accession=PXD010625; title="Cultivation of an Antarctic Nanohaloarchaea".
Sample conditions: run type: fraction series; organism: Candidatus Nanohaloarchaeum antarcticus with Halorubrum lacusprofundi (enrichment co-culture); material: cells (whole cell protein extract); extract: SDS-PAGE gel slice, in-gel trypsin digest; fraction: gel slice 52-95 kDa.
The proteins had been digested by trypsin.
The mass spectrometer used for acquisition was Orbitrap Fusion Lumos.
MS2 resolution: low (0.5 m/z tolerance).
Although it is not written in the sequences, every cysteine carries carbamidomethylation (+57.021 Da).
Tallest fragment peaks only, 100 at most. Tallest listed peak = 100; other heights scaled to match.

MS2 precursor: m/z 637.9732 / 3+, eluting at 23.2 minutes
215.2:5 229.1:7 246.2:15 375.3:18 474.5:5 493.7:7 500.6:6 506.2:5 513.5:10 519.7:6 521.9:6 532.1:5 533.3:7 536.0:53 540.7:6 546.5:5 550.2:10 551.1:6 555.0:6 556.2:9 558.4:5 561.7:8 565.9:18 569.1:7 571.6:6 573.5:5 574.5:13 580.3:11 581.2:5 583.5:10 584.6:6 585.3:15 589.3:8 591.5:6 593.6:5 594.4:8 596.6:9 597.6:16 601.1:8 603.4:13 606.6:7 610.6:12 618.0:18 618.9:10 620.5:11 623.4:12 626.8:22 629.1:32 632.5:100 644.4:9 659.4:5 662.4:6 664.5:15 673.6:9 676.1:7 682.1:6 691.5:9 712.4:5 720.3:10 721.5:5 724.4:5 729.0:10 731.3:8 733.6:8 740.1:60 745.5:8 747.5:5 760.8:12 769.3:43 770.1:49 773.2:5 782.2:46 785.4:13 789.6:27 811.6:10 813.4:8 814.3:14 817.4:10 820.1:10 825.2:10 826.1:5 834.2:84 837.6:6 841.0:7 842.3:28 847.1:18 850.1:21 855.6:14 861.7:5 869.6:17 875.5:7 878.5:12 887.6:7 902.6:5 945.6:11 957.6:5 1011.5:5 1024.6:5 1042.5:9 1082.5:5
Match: GREIEQETRHWDEAR, probability 99%
Modified residues: none | Molecular formula: C79H122N28O28 | Mass error: -0.3 ppm | Intensity explained: 26% | Observed mass: 1910.898 Da
Fragment matches:
246.2  y2
375.3  y3
513.5  b12^3+
536.0  y8^2+
585.3  b5
664.5  y10^2+
729.0  y11^2+
769.3  b12^2+
785.4  y12^2+
813.4  y6
834.2  b13^2+
842.3  b7
850.1  y13^2+
869.6  b14^2+